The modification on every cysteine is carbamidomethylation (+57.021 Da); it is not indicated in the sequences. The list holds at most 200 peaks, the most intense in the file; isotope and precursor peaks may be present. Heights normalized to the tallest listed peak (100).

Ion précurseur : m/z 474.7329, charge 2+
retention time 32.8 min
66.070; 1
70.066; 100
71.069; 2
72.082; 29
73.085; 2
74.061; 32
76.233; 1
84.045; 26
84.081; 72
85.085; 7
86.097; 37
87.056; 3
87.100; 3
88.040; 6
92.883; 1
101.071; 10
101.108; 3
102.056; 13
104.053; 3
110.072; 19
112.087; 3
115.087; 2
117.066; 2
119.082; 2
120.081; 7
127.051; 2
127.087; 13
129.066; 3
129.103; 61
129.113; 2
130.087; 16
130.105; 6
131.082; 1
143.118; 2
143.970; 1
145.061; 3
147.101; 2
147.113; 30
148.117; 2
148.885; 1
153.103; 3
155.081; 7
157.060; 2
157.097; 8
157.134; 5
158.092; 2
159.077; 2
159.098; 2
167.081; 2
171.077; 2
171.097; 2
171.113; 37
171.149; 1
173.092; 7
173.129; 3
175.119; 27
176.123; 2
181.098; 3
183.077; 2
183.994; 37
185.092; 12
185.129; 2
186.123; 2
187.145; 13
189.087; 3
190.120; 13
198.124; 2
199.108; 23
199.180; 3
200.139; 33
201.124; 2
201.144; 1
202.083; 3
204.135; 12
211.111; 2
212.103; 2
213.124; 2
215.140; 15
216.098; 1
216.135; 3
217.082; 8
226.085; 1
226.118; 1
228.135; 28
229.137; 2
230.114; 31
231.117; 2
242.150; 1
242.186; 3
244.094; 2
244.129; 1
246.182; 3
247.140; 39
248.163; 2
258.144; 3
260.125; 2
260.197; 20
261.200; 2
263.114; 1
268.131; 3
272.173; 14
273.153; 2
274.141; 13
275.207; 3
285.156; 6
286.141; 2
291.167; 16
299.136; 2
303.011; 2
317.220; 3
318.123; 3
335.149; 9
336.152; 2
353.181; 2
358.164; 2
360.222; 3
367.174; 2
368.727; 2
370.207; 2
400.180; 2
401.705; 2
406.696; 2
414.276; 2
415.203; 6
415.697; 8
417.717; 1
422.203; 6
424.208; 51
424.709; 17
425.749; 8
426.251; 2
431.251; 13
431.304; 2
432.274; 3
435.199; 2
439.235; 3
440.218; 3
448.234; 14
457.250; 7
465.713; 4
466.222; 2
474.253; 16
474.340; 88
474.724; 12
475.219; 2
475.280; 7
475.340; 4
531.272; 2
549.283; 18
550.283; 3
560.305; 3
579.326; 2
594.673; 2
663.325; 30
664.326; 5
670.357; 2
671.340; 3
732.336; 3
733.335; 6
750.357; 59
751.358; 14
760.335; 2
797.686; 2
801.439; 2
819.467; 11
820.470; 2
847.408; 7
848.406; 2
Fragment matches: imm(P) (70.066) | imm(P) isotope (71.069) | a1 (74.061) | imm(L/I) (86.097) | imm(N) (87.056) | imm(L/I) isotope (87.100) | imm(R-NH3) (112.087) | imm(R) (129.113) | y1-NH3 (158.092) | a2 (171.113) | y1 (175.119) | y1 isotope (176.123) | b2-H2O (181.098) | b2 (199.108) | a3 (258.144) | b3-H2O (268.131) | b3 (286.141) | int. PSN (299.136) | y2-NH3 (318.123) | y2 (335.149) | y2 isotope (336.152) | b4 (400.180) | y7-H2O 2+ (415.203) | y7-NH3 2+ (415.697) | y7 2+ (424.208) | y7 2+ isotope (424.709) | y3 (448.234) | p-NH3 2+ (466.222) | y4-H2O (531.272) | y4 (549.283) | y4 isotope (550.283) | y5 (663.325) | y5 isotope (664.326) | y6-NH3 (733.335) | y6 (750.357) | y6 isotope (751.358) | y7 (847.408) | y7 isotope (848.406)
Suggested sequence: TPSNTLCR (prob. 99%)
Modifications: only the fixed ones | Molecular formula: C37H65N13O14S | Error: +1.9 ppm | Matched intensity: 35% | Bonds covered: 7 of 7 | Organism: Homo sapiens | Order not fixed by the main ion series: none

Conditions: Source organism: Homo sapiens. The proteins were cleaved with trypsin. The technique used to fragment the peptides was HCD.